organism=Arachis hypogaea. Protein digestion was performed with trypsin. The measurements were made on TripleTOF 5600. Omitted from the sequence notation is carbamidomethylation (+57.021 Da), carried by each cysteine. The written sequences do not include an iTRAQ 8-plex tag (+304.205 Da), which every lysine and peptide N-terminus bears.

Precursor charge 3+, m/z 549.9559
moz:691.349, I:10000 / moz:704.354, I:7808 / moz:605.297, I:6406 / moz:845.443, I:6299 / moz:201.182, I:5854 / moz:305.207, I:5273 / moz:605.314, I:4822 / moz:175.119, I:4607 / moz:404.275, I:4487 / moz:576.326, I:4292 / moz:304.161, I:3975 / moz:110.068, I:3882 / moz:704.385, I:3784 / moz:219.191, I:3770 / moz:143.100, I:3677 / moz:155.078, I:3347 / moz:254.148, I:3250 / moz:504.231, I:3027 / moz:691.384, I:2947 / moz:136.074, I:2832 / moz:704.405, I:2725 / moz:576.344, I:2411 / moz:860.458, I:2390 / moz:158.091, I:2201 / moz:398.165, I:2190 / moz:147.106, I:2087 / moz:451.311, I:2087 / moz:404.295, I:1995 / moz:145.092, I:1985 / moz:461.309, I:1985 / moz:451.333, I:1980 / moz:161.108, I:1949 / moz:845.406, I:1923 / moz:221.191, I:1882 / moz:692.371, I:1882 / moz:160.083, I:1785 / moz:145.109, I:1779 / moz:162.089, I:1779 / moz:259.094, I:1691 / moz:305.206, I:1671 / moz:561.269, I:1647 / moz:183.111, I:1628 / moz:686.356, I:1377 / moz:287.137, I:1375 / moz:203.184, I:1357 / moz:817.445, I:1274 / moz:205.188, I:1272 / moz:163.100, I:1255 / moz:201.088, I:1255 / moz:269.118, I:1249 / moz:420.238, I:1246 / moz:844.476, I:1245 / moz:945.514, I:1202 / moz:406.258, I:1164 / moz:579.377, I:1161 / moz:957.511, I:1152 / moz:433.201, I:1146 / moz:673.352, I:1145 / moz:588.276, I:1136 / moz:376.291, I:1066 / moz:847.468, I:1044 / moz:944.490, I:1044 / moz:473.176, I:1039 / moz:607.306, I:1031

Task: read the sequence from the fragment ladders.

The 3+ precursor at m/z 549.9559 corresponds to a neutral mass of 1646.846 Da.

y ions read from the C-terminal end; the starting point is water plus a proton (19.018):
y1 175.119: +156.101 = R
y2 304.161: +129.042 = E
y3 433.201: +129.040 = E
y5 605.297: +172.096 = perhaps A + T (order unknown)
y6 704.354: +99.057 = V
y 860.458: +156.104 = perhaps R, or G + V (order unknown)
y 957.511: +97.053 = P
From the last y ion to the whole peptide (MH+): 690.34 = a gap, not read here

b series, read from the N-terminus, beginning at a proton (1.007):
b1 404.275: +403.268 = V with the terminal +304.21
b2 461.309: +57.034 = G
b3 576.326: +115.017 = D
b4 691.349: +115.023 = D
b6 845.443: +154.094 = perhaps G + P (order unknown)

Joining the ladders at b 845.443 and y 860.458: 57.04 = G
Joining the ladders at b 845.443 and y 704.354: 99.06 = V

Combined: VGDDPGVV[gap 172.096]EER. These steps give only the mass of each gap.

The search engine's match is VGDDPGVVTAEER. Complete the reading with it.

172.096 = TA (calculated 172.085)
Whole peptide: calculated 1646.842 Da, measured 1646.846.

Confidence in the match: 99%
Peak annotations: y1 at 175.119 | y2 at 304.161 | y3 at 433.201 | y5 at 605.297 | y6 at 704.354 | y8 at 860.458 | y9 at 957.511 | b1 at 404.275 | b2 at 461.309 | b3 at 576.326 | b4 at 691.349 | b6 at 845.443 | b7 at 944.490 | y1-NH3 at 158.091 | y2-NH3 at 287.137 | y6-H2O at 686.356 | b4-H2O at 673.352 | a1 at 376.291 | internal PGV at 254.148